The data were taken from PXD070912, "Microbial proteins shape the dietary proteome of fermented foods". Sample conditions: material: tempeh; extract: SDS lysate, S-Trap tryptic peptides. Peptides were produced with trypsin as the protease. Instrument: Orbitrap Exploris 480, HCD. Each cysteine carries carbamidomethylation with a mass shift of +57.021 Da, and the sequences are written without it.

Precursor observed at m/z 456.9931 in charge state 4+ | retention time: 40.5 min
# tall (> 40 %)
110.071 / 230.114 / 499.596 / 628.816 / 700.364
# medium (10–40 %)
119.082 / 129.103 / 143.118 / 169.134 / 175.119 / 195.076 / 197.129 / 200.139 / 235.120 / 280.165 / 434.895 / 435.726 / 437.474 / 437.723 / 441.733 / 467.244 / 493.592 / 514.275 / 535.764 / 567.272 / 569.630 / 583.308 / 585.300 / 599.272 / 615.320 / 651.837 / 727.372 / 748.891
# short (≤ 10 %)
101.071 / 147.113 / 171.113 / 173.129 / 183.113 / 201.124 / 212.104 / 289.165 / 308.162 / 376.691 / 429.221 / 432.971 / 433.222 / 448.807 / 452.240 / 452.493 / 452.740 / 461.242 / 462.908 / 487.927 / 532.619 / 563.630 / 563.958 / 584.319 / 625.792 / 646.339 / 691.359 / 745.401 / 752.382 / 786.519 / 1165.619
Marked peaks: imm Q at 101.07; imm H at 110.07; internal-VP-CO at 169.13; y1 at 175.12; internal-VP at 197.13; b2-H2O at 212.10; b2 at 230.11; internal-PH at 235.12; y5^2 at 308.16; y6^2 at 376.69; y11^3 at 434.90; precursor-H2O^4 at 452.49; precursor-NH3^4 at 452.74; y12^3 at 467.24; y13^3 at 499.60; y4 at 514.28; y14^3 at 532.62; y10^2 at 583.31; y5 at 615.32; y11^2 at 651.84; y12-H2O^2 at 691.36; y12^2 at 700.36; y13^2 at 748.89; y6 at 752.38; y10 at 1165.62
First choice: TQVPPHSVQVHTTTHR
Match probability: 0.99
Theoretical neutral mass: 1823.9391 Da; Mass error: +2.3 ppm; Explained intensity: 48%; Cleavages seen: 9 of 15; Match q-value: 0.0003; Precursor neutral mass: 1823.943 Da; Specificity: one end was not made by the enzyme